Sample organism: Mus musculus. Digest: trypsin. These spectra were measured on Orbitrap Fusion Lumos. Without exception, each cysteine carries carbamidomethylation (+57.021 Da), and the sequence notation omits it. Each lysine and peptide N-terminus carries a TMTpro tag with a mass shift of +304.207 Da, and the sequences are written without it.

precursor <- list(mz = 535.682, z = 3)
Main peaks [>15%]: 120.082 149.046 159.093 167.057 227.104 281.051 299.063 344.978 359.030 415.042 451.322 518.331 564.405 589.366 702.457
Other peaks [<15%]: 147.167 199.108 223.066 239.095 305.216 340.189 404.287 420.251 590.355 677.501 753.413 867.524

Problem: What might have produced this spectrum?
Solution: VNALPEILK
Est. probability: 0.99

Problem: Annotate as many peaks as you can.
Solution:
y_1 +K: 451.322
y_2 +L: 564.405
y_3 +I: 677.501
b_1 +V: 404.287
b_2 +N: 518.331
b_3 +A: 589.366
b_4 +L: 702.457
LPE internal: 340.189
cleaved tag: 305.216

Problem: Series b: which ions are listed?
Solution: b1, b2, b3 and b4.

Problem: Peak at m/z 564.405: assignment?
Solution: m/z: 564.405 | Ion: y_2 | Description: the last 2 residues (LK), charge 1+

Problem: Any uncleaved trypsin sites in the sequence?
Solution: None.